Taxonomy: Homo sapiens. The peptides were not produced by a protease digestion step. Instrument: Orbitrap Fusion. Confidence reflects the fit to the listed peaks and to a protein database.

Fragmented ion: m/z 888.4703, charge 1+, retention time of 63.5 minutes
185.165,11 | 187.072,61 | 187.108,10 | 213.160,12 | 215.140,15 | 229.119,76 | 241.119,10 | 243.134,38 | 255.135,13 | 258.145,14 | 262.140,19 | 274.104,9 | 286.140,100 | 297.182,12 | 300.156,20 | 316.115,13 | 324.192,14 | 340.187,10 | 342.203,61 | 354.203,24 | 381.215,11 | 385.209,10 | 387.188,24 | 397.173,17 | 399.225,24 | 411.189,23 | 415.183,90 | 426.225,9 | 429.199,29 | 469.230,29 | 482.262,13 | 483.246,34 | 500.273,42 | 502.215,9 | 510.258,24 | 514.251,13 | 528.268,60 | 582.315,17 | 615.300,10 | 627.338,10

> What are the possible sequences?
GEVELVSGV (prob. 99%)

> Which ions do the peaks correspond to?
- b2, 187.072
- a3, 258.145
- y3, 262.140
- b3, 286.140
- internal-VEL-H2O, 324.192
- internal-VEL, 342.203
- a4, 387.188
- b4-H2O, 397.173
- b4, 415.183
- a5, 500.273
- b5-H2O, 510.258
- b5, 528.268
- b6, 627.338

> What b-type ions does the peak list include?
b2, b3, b4, b5 and b6.